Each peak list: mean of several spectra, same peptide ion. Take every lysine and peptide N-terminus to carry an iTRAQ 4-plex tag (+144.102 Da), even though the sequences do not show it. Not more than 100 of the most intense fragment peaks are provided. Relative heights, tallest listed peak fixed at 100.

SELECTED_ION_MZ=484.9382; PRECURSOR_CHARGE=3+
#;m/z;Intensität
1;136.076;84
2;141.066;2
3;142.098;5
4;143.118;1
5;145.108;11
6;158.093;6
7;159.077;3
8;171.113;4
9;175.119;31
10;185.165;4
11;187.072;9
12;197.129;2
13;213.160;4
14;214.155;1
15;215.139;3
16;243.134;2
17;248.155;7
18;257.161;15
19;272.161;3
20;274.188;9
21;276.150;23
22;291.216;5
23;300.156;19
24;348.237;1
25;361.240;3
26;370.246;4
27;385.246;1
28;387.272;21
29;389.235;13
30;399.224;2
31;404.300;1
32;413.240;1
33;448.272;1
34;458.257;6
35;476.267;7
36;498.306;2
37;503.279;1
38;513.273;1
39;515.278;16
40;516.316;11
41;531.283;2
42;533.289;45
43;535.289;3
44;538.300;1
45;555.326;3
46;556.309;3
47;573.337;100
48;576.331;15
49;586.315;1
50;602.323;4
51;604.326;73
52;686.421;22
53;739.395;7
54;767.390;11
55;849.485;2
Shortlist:
1) MISGAYLGEIVR: secure, 99%
Theoretical neutral mass: 1451.7928 Da
Order not shown by the fragments: none
Ion assignments: 136.076 (Y immonium) | 143.118 (internal LG-28) | 145.108 (tag ion) | 158.093 (y1-17) | 159.077 (internal GE-28) | 171.113 (internal LG) | 175.119 (y1) | 185.165 (internal IV-28) | 187.072 (internal GE) | 213.160 (internal IV) | 215.139 (internal EI-28) | 243.134 (internal EI) | 248.155 (a1) | 257.161 (y2-17) | 274.188 (y2) | 276.150 (b1) | 300.156 (internal LGE) | 361.240 (a2) | 370.246 (y3-17) | 387.272 (y3) | 389.235 (b2) | 399.224 (internal GEIV) | 413.240 (internal LGEI) | 448.272 (a3) | 458.257 (b3-18) | 476.267 (b3) | 498.306 (y4-18) | 515.278 (b4-18) | 516.316 (y4) | 533.289 (b4) | 555.326 (y5-18) | 556.309 (y5-17) | 573.337 (y5) | 576.331 (a5) | 586.315 (b5-18) | 604.326 (b5) | 686.421 (y6) | 739.395 (a6) | 767.390 (b6) | 849.485 (y7)

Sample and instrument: The origin of the sample is Plasmodium falciparum. Fragmentation mode: HCD.